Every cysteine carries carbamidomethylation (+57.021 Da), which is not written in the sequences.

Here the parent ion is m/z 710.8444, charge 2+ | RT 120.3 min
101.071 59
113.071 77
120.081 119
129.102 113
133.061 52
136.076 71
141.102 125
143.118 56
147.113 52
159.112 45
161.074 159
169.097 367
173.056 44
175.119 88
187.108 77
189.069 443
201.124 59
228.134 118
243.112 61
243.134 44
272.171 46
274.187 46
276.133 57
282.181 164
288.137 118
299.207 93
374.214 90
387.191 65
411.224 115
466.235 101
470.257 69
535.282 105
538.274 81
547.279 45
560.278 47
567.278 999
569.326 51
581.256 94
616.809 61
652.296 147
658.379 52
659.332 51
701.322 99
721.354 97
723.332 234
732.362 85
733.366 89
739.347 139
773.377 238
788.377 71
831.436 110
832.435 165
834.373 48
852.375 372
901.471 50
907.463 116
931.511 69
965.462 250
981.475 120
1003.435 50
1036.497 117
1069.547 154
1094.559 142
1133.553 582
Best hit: GMVPAIEAADAM[Oxidation]TK
Probability: 99%
Modified residues: oxidation on M12 | Chemical formula: C59H101N15O21S2 | Precursor error: +0.3 ppm | Matched intensity: 61% | Bond coverage: 10 of 13
Annotated peaks: 129.102 (y1-H2O+); 141.102 (internal-PA-CO); 147.113 (y1+); 161.074 (a2+); 169.097 (internal-PA); 189.069 (b2+); 243.134 (internal-IE); 282.181 (internal-PAI); 288.137 (b3+); 411.224 (internal-PAIE); 466.235 (y4+); 535.282 (y11-CH4SO++); 567.278 (y11++); 581.256 (y5+); 616.809 (y12++); 652.296 (y6+); 659.332 (y7-CH4SO+); 723.332 (y7+); 788.377 (y8-CH4SO+); 834.373 (y8-H2O+); 852.375 (y8+); 965.462 (y9+); 1036.497 (y10+); 1069.547 (y11-CH4SO+); 1133.553 (y11+)

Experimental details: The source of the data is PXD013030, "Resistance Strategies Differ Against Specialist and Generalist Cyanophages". The sample: organism: Synechococcus; treatment: uninfected. The proteins underwent trypsin digestion. The mass spectrometer used was Q Exactive, with HCD as the fragmentation method.